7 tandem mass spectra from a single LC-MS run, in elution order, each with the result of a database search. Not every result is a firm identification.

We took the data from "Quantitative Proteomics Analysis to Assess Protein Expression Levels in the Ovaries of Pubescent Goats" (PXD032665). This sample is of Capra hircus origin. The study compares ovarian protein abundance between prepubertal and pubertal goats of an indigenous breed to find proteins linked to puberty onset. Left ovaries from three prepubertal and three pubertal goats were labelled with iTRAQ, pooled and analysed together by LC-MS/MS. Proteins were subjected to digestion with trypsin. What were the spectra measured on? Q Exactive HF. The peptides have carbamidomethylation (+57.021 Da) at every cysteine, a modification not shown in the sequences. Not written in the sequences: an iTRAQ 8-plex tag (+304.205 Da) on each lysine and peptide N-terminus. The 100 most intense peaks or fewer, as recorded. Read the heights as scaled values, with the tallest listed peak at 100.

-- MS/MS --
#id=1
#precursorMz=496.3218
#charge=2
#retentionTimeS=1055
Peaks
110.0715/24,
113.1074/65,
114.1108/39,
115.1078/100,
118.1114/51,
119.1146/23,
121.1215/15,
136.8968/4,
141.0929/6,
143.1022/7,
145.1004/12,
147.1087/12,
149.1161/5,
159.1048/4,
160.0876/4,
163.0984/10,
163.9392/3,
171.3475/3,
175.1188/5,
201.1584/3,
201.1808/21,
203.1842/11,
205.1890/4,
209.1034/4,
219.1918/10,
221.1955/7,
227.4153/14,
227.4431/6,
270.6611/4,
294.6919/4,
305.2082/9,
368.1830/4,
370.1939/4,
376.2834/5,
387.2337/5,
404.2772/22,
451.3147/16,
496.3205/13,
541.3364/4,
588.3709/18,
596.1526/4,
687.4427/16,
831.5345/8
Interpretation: not identified

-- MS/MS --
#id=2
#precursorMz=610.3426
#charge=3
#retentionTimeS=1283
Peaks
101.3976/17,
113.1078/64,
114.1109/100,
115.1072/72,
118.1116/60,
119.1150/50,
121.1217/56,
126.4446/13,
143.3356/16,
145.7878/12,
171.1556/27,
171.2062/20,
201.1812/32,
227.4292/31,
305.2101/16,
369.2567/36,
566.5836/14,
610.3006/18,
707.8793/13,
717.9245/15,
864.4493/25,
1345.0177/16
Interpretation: no peptide assigned

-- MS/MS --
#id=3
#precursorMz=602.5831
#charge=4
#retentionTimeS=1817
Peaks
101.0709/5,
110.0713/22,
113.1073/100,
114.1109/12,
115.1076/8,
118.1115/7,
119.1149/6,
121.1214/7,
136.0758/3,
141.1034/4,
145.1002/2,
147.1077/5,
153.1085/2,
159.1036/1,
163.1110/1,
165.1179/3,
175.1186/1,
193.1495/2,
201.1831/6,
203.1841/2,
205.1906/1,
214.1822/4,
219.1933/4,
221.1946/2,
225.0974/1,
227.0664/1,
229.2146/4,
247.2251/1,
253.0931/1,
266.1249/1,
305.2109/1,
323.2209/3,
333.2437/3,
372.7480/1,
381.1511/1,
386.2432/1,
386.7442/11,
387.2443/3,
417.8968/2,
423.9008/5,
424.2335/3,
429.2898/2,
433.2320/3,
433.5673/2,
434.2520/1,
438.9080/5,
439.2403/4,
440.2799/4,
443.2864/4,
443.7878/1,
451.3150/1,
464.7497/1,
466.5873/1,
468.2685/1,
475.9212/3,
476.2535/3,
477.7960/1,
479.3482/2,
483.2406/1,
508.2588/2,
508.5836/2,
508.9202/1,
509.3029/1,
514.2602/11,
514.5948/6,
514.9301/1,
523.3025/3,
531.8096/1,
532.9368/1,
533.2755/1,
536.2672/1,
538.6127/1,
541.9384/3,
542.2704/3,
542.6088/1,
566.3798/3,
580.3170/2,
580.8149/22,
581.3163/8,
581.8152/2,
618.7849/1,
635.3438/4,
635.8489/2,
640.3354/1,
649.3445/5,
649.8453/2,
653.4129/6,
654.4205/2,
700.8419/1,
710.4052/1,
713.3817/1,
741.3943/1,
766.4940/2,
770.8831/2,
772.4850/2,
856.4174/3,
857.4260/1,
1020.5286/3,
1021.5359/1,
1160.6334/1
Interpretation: unknown

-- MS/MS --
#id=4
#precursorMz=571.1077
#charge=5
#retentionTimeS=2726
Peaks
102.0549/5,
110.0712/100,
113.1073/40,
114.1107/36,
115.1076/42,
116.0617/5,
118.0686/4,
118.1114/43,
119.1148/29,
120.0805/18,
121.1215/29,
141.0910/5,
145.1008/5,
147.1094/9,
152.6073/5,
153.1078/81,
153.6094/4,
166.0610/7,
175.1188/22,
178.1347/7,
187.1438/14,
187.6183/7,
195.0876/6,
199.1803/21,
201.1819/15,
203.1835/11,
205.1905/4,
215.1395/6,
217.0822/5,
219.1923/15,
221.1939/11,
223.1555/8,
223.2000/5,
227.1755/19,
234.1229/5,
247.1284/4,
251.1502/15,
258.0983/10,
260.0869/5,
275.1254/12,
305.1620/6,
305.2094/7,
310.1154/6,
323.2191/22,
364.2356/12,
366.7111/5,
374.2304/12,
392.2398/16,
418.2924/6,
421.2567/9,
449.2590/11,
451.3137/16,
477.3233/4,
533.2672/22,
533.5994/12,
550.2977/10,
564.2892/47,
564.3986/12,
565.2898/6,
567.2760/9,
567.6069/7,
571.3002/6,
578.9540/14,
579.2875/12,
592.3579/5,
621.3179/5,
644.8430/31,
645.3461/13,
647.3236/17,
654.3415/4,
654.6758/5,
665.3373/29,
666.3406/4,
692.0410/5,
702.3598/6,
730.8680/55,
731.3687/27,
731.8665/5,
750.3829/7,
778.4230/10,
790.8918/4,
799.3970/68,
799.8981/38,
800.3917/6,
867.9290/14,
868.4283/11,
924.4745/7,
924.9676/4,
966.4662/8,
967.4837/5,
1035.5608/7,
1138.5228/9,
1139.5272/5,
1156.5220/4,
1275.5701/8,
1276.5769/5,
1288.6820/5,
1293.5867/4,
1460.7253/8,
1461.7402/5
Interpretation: none found

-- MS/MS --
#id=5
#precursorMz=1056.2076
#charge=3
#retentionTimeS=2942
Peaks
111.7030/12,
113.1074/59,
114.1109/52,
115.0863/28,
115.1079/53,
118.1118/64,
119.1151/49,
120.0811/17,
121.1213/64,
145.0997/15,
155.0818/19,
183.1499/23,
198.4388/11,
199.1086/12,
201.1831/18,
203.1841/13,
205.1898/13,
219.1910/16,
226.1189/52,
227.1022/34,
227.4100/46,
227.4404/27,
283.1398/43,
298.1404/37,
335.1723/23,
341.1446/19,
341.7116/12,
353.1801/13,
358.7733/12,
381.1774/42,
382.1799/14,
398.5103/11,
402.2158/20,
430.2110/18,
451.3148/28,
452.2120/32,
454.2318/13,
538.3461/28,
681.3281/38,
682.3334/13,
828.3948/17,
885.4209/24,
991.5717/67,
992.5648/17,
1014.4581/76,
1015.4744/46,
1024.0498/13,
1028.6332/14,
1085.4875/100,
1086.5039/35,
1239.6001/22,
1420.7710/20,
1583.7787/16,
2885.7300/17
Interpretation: SSSDFGEAPGPEAPIPQGFPENLSK (90%)
Mods: only the fixed ones
Molecular formula: C127[13C]14H216N34[15N]2O46
Peak assignments: [(451.3148, "y1"), (538.3461, "y2"), (991.5717, "y6"), (1420.7710, "y10"), (681.3281, "b4"), (828.3948, "b5"), (885.4209, "b6"), (1014.4581, "b7"), (1085.4875, "b8"), (226.1189, "int(APG)"), (283.1398, "int(PQG)"), (341.1446, "int(PEN)"), (452.2120, "int(PGPEA)"), (113.1074, "reporter"), (114.1109, "reporter"), (115.1079, "reporter"), (118.1118, "reporter"), (119.1151, "reporter"), (121.1213, "reporter"), (682.3334, "b4 13C")]

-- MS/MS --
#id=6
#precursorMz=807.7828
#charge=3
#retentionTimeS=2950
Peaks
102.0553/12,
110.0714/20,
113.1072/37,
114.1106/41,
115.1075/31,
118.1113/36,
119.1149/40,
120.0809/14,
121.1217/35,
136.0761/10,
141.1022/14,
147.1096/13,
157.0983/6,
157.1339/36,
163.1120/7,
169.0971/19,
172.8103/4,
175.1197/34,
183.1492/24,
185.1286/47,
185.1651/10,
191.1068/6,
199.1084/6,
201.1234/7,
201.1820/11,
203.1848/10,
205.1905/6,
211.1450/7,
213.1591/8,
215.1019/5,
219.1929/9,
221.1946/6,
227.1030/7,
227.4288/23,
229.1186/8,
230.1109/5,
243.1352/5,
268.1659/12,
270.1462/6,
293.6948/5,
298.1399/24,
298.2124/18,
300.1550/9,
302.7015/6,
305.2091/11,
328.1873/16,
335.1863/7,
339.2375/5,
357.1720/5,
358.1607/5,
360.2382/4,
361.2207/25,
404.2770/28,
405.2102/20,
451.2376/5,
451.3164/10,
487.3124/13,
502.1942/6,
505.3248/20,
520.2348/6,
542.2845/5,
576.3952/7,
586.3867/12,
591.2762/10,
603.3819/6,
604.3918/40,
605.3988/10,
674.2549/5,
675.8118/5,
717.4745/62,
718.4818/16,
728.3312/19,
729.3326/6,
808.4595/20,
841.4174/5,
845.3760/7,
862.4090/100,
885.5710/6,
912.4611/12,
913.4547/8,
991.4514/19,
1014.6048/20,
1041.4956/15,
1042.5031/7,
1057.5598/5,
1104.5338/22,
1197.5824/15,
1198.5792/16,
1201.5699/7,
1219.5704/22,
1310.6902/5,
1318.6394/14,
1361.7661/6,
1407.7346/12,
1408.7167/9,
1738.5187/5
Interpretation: VTVLPAEPIGVEALHADTER (99%)
Mods: only the fixed ones
Molecular formula: C100[13C]7H177N28[15N]O34
Peak assignments: [(175.1197, "y1"), (405.2102, "y3"), (520.2348, "y4"), (591.2762, "y5"), (728.3312, "y6"), (841.4174, "y7"), (912.4611, "y8"), (1041.4956, "y9"), (1197.5824, "y11"), (1310.6902, "y12"), (1407.7346, "y13"), (404.2770, "b1"), (505.3248, "b2"), (604.3918, "b3"), (717.4745, "b4"), (885.5710, "b6"), (1014.6048, "b7"), (487.3124, "b2-H2O"), (586.3867, "b3-H2O"), (576.3952, "a3"), (268.1659, "int(PIG)"), (298.1399, "int(PAE)"), (300.1550, "int(VEA)"), (102.0553, "Imm-E"), (110.0714, "Imm-H"), (113.1072, "reporter"), (114.1106, "reporter"), (115.1075, "reporter"), (118.1113, "reporter"), (119.1149, "reporter"), (121.1217, "reporter"), (605.3988, "b3 13C"), (718.4818, "b4 13C"), (729.3326, "y6 13C"), (1042.5031, "y9 13C"), (1198.5792, "y11 13C")]

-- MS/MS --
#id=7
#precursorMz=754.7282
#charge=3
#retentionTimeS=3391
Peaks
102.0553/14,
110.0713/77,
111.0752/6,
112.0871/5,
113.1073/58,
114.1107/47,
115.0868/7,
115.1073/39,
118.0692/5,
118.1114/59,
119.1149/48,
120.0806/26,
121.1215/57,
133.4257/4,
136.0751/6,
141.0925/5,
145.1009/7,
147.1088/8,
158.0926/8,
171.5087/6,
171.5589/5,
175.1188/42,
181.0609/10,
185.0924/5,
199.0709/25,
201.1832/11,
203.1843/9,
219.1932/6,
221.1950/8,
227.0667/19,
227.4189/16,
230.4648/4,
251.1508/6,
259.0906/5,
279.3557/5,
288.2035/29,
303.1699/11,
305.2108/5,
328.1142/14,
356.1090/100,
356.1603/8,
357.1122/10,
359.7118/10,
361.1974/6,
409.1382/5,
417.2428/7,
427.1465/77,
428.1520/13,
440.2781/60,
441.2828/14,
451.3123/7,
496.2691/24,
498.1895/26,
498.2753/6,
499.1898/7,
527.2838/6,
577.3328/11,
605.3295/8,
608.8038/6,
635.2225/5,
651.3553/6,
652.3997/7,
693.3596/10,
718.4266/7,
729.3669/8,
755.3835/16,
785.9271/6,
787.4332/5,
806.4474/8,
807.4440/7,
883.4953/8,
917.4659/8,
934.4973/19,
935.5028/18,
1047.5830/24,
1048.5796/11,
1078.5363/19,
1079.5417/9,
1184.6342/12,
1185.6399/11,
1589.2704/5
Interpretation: no confident match